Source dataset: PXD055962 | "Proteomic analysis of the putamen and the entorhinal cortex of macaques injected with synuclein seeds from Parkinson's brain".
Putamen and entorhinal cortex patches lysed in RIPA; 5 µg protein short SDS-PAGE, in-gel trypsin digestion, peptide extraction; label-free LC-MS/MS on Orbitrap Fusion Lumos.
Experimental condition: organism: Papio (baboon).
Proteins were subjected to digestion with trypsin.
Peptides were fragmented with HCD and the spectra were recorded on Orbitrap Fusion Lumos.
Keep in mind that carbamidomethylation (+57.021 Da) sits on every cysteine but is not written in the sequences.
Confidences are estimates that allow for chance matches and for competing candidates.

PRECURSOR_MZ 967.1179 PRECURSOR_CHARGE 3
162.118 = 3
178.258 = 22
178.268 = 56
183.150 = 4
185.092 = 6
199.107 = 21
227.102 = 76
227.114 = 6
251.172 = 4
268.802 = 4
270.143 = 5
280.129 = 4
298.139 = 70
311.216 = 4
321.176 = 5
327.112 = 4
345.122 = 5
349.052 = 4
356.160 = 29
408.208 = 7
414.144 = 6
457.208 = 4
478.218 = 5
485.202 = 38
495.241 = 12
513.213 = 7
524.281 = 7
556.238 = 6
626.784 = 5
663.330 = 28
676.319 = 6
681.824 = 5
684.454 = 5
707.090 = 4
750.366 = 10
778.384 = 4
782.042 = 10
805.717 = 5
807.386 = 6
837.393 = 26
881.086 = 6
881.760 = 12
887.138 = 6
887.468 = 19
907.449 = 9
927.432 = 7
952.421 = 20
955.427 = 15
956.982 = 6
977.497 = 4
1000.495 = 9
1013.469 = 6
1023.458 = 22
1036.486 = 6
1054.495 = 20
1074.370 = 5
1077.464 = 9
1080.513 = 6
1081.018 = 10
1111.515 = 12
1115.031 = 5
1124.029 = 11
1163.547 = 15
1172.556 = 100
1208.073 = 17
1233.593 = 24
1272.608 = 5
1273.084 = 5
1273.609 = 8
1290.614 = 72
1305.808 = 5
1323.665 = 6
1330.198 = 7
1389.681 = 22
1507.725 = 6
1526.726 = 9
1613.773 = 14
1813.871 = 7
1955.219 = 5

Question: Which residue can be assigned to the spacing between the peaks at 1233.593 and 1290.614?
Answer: A gap of 57.021 fits glycine (G), residue mass 57.021.

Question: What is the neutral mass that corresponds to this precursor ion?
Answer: 2898.332 Da [(m/z − 1.00728) × 3].

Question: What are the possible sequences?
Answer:
1. [Gln->pyro-Glu]-QFPEAPSCSVSISHVGPIADSSPASSSSK 99%

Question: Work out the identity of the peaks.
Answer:
| m/z | ion |
|---|---|
| 1172.56 | y24++ |
| 227.10 | int PE |
| 1290.61 | y14 |
| 298.14 | int PEA |
| 485.20 | b4 |
| 356.16 | b3 |
| 663.33 | y7 |
| 837.39 | y9 |
| 1233.59 | y13 |
| 1389.68 | y15 |
| 1023.46 | y11 |
| 199.11 | int PE-CO |
| 952.42 | y10 |
| 1208.07 | y25++ |
| 1163.55 | y24-H2O++ |
| 1613.77 | y17 |
| 495.24 | y5 |
| 1124.03 | y23++ |
| 1081.02 | y22++ isotope |
| 750.37 | y8 |
| 1000.50 | y21++ |
| 907.45 | y19++ |
| 408.21 | y4 |
| 881.09 | y27+++ |
| 956.98 | y20++ |
| 1080.51 | y22++ |
| 185.09 | int PS |
| 807.39 | y17++ |
| 556.24 | b5 |
| 1115.03 | y23-H2O++ |
| 478.22 | y5-NH3 |
| 321.18 | y3 |
| 345.12 | int PSC |
| 457.21 | a4 |
| 327.11 | int PSC-H2O |
| 280.13 | int PEA-H2O |